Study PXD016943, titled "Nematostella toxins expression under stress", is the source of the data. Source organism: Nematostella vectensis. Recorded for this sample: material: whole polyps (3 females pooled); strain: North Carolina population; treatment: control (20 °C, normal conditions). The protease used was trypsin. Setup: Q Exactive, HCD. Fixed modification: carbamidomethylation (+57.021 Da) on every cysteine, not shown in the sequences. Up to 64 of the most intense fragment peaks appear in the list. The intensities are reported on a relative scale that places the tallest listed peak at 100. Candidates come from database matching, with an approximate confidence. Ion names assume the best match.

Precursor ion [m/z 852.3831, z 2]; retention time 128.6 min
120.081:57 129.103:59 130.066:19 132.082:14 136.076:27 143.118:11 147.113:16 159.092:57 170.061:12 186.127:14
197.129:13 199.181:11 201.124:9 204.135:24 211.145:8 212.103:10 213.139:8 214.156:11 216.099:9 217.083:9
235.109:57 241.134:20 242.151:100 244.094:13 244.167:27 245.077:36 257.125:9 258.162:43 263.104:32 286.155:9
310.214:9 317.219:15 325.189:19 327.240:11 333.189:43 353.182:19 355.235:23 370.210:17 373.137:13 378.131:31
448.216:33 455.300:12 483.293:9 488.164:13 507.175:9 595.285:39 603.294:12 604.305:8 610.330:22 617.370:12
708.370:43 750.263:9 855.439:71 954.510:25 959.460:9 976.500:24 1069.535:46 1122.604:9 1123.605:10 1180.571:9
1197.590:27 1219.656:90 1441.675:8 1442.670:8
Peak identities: 333.189 = y3 +TGR, 448.216 = y4 +D, 595.285 = y5 +F, 708.370 = y6 +L, 855.439 = y7 +F, 954.510 = y8 +V, 1069.535 = y9 +D, 1197.590 = y10 +Q, 1441.675 = y12 +DE, 263.104 = b2 +DF, 378.131 = b3 +D, 507.175 = b4 +E, 750.263 = b6 +QD, 1180.571 = y10-NH3, 235.109 = a2, 373.137 = internal-DEQ, 488.164 = internal-DEQD, 120.081 = imm(F), 1442.670 = y12 13C
Possible peptides: {"DFDEQDVFLFDTGR": "99%"}
Calculated mass: 1702.7475 Da
Mass error: +2.4 ppm
Explained intensity: 38%
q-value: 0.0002
Organism: Nematostella vectensis